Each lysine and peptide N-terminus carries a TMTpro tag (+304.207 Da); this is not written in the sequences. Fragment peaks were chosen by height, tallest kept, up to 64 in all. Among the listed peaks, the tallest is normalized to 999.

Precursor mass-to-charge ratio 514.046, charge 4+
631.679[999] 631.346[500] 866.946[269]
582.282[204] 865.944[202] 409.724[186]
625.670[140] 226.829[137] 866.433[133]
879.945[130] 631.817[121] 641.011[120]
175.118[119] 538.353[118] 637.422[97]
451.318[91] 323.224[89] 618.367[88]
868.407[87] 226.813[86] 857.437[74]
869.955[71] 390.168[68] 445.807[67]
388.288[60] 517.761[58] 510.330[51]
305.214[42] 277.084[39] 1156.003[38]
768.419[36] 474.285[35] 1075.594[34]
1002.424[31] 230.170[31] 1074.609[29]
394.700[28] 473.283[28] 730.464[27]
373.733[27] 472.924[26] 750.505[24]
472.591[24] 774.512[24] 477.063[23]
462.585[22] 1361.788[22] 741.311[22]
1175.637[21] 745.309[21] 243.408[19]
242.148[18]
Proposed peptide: GRGQDSEEVIAKR [confident, 99%]
Mods: only the fixed ones | Monoisotopic mass: 2052.1573 Da | Matched intensity: 20% | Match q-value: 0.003 | Neutral mass: 2052.155 Da | Stretches of unproven order: G1-R2, G3-D5, S6-E7, I10-K12
Peaks accounted for:
ion	m/z
b8++	582.282
b5++	409.724
b9++	631.817
y1	175.118
y8++	618.367
y5++	445.807
b7++	517.761
y6++	510.330
cleaved tag	305.214
y11++	768.419
y4-NH3	774.512

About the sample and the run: The enzyme used for digestion was trypsin. What were the spectra measured on? Orbitrap Fusion Lumos.